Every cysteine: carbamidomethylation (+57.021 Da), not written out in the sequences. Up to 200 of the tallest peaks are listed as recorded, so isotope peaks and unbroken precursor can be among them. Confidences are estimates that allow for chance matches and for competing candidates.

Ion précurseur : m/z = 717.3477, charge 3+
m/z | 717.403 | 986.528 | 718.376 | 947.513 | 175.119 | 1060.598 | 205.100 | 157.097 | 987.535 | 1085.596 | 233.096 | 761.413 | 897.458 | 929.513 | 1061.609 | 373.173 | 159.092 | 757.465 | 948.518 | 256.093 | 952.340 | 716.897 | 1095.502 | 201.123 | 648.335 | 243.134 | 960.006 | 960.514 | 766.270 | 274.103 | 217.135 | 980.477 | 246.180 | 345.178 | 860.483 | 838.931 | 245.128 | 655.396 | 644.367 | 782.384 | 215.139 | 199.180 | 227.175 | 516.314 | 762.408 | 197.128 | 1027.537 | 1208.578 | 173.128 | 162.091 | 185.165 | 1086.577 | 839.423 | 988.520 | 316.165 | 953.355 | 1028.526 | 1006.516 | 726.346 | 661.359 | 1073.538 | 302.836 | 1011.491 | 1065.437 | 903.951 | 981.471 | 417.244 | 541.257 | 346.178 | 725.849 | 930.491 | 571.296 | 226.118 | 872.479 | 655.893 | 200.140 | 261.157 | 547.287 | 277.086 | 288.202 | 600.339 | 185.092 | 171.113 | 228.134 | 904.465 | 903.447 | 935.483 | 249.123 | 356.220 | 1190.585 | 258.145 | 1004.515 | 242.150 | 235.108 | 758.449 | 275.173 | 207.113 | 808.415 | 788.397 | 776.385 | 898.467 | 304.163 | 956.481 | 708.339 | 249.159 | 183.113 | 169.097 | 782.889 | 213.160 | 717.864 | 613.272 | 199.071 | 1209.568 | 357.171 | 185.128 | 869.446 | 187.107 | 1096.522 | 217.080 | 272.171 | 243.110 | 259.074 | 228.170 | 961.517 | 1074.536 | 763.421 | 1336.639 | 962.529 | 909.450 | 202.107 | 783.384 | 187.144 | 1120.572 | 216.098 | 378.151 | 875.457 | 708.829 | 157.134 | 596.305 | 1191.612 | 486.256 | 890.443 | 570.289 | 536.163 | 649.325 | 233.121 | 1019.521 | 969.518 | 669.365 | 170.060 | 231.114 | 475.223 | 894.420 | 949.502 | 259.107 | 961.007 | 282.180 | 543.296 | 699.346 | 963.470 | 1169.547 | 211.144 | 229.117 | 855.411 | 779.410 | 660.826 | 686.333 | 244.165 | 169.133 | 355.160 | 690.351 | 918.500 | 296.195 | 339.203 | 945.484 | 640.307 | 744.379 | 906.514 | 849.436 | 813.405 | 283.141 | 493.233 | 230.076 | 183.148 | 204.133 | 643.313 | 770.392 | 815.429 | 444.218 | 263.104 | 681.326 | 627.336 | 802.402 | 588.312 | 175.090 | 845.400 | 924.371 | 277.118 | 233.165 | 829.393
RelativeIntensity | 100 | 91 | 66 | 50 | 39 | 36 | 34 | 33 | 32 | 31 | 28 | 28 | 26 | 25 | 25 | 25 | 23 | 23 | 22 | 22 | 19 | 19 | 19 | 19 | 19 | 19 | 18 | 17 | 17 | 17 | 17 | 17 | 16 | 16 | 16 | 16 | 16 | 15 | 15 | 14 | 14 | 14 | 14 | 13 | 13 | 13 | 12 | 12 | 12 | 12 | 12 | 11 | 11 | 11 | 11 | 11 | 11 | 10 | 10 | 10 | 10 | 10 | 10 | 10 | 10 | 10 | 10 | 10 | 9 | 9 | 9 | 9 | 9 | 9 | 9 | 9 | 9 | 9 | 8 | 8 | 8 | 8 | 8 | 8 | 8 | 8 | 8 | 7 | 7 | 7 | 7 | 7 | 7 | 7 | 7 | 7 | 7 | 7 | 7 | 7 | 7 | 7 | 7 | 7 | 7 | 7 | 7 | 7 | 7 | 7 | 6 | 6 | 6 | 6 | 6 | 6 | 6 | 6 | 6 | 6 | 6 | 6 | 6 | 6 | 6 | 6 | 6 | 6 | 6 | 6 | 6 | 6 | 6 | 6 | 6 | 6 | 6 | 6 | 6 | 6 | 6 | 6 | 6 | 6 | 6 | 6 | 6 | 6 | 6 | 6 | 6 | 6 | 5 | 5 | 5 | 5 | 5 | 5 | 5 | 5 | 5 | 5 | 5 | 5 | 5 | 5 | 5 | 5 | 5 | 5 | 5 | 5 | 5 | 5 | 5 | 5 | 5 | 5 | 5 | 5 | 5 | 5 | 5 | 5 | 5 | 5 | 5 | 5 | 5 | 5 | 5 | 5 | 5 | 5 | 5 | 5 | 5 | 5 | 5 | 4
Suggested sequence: MVM(ox)ESGDWLVGGDLQVLER
Match confidence: uncertain, 60%
Next best: M(ox)VMESGDWLVGGDLQVLER - outside chance, 35%
Observed mass: 2149.021 Da
Peak identities, taking the likeliest candidate:
159.092 → imm. W
175.119 → y1
230.076 → int. GGD
231.114 → b2
304.163 → y2
378.151 → b3
417.244 → y3
516.314 → y4
543.296 → y10^2
627.336 → y5-NH3
644.367 → y5
757.465 → y6
766.270 → b7
770.392 → y14-NH3^2
813.405 → y15-H2O^2
872.479 → y7
929.513 → y8
952.340 → b8
969.518 → y9-NH3
986.528 → y9
987.535 → y9+i
1065.437 → b9
1085.596 → y10
Apparently also in the isolation window: DTGVISVLTSGLDR/2 at m/z 716.89, with b2 217.080, b3 274.103, b4 373.173, b5 486.256, y5 547.287, y6 648.335, y7 761.413, y8 860.483, y9 947.513, y10 1060.598

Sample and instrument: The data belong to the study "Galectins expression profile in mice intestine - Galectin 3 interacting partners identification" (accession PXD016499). Species sampled: Mus musculus. Sample conditions: strain: C57BL/6; material: jejunum enterocytes. The digesting enzyme was trypsin. Fragmentation: HCD.